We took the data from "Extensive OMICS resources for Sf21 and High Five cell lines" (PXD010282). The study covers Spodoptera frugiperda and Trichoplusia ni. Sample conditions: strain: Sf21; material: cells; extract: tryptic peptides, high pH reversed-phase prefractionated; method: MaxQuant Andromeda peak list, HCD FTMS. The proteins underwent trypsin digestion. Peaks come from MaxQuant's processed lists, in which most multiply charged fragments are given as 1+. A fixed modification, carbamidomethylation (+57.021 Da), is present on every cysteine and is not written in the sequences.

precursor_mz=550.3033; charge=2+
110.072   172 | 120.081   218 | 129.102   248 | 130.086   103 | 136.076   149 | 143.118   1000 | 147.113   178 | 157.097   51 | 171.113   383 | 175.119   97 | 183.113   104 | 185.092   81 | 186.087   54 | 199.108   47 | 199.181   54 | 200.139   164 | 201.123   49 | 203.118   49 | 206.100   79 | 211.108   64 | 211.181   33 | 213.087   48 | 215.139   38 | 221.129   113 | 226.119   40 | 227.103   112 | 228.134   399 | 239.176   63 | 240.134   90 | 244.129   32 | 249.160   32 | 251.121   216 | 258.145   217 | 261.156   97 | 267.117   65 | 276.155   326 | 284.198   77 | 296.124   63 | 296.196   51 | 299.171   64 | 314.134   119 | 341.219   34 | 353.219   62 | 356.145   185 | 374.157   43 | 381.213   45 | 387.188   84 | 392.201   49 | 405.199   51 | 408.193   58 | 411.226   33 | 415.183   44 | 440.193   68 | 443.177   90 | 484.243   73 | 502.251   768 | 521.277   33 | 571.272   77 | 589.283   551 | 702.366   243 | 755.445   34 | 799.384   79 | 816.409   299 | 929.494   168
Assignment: GILNISPEEK (near certain, 99%)
Mods: none; Calculated mass: 1098.5921 Da; Precursor error: -0.0 ppm; Matched intensity: 73%; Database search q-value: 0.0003; Neutral mass: 1098.592 Da; Stretches of unproven order: G1-I2
Ions assigned: 129.102 (y1-H2O), 130.086 (y1-NH3), 143.118 (a2), 147.113 (y1), 157.097 (internal SP-CO), 171.113 (b2), 183.113 (internal IS-H2O), 185.092 (internal SP), 199.108 (internal PE-CO), 200.139 (internal LN-CO), 201.123 (internal IS), 227.103 (internal PE), 228.134 (internal LN), 258.145 (y2-H2O), 276.155 (y2), 284.198 (b3), 296.124 (internal SPE-H2O), 314.134 (internal SPE), 341.219 (internal ILN), 356.145 (internal PEE), 381.213 (b4-NH3), 387.188 (y3-H2O), 405.199 (y3), 443.177 (internal SPEE), 484.243 (y4-H2O), 502.251 (y4), 571.272 (y5-H2O), 589.283 (y5), 702.366 (y6), 799.384 (y7-NH3), 816.409 (y7), 929.494 (y8)